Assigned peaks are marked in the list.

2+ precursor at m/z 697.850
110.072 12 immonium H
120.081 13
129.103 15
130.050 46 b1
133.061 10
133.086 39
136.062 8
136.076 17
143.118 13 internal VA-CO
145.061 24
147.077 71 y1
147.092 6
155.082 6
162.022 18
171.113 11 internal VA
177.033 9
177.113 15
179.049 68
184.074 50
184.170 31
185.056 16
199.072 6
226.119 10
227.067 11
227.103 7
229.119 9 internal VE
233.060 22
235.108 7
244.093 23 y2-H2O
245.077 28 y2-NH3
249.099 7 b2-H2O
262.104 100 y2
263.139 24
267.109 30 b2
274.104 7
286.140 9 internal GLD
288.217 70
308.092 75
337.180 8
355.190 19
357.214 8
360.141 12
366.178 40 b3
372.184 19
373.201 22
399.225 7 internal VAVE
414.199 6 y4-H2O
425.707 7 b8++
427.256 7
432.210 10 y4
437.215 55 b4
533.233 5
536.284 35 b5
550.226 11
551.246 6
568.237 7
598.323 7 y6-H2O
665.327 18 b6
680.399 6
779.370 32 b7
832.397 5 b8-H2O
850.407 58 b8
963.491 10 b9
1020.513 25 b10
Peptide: [+42.0106]-SHVAVENALGLDQ
Match confidence: 99%
Modified residues: acetylation on the N-terminus
Elemental formula: C59H95N17O22
Intensity explained: 49%
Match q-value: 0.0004
Protein's organism: Mus musculus
Measured neutral mass: 1393.685 Da
Residues the ladder does not order: none

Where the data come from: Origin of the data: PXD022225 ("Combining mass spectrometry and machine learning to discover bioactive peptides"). The biological material was derived from Mus musculus. Measurement was carried out with no protease digestion. The fragments were produced by HCD.